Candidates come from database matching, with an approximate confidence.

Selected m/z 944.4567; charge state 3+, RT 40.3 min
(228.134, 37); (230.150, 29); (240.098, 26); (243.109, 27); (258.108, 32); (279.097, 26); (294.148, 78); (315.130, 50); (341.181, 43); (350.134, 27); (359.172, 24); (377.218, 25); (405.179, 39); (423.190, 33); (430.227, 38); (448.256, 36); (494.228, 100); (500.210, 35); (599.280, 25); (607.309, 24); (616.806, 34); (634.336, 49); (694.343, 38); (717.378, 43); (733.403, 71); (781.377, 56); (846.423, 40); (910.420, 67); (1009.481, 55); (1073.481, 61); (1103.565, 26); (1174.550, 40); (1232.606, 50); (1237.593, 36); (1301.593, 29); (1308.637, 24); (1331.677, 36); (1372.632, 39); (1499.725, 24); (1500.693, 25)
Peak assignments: {"internal VQ": 228.134, "y2-CH4SO": 230.150, "internal QE-H2O": 240.098, "internal NQ": 243.109, "internal QE": 258.108, "y2": 294.148, "internal QAD": 315.130, "internal TAW": 359.172, "b3": 377.218, "y3-H2O": 405.179, "y3": 423.190, "y4-CH4SO": 430.227, "b4": 448.256, "y4": 494.228, "internal NQQE": 500.210, "y5": 607.309, "b10++": 616.806, "b5": 634.336, "y6": 694.343, "y7-CH4SO": 717.378, "b6": 733.403, "y7": 781.377, "y8-CH4SO": 846.423, "y8": 910.420, "y9-CH4SO": 1009.481, "y9": 1073.481, "b9": 1103.565, "b10": 1232.606, "y11-CH4SO": 1237.593, "y11": 1301.593, "y12-CH4SO": 1308.637, "b11": 1331.677, "y12": 1372.632, "y13": 1500.693}
Possible sequences:
- KFTAWVNQQEVQADLYESSIAEM(+15.99)K | 0.99
Mods: oxidation on M23 | Chemical formula: C125H191N31O42S | Monoisotopic mass: 2830.3484 Da | Error: -0.0 ppm | Matched intensity: 88% | Cleavages seen: 17 of 23 | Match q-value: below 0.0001 | Protein's organism: Aliivibrio salmonicida | Neutral mass: 2830.348 Da | Stretches of unproven order: K1-T3, N7-Q9, D14-L15, M23-K24

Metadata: Organism: Aliivibrio salmonicida LFI1238. Protease for the digest: trypsin. Spectra from Q Exactive, fragmentation method HCD.